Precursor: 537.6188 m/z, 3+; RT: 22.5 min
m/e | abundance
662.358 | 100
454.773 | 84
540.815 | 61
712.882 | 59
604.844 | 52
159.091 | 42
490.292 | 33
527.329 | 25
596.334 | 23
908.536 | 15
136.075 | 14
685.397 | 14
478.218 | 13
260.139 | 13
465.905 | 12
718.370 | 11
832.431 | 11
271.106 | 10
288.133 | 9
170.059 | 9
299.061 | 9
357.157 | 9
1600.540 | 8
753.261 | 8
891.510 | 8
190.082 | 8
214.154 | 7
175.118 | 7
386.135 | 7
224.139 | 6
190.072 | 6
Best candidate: WTDQTAPAAAVARPR, 99%
Matched intensity: 73%
Backbone bonds with an ion: 7 of 14
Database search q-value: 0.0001
Precursor neutral mass: 1609.835 Da
Order not shown by the fragments: P7-P14
Annotation:
  175.118 y1
  908.536 y9
  454.773 y9²⁺
  490.292 y10²⁺
  540.815 y11²⁺
  604.844 y12²⁺
  662.358 y13²⁺
  712.882 y14²⁺
  288.133 b2
  891.510 y9-NH3
  596.334 y12-NH3²⁺
  260.139 a2
  159.091 imm. W

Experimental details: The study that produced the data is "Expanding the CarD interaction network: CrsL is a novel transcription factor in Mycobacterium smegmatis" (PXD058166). The origin of the sample is Mycolicibacterium smegmatis. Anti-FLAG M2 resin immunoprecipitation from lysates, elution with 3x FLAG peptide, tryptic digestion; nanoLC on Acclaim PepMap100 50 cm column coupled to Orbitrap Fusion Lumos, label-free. Sample details: material: cells; genotype: ApeB-FLAG; treatment: anhydrotetracycline induction; dose: 10 ng/mL anhydrotetracycline; time: stationary phase (24 h); medium: Middlebrook 7H9 with 0.2% glycerol and 0.05% Tween 80; extract: anti-FLAG immunoprecipitation eluate. The peptides come from proteins digested with trypsin. Run on Orbitrap Fusion Lumos, fragmented with HCD.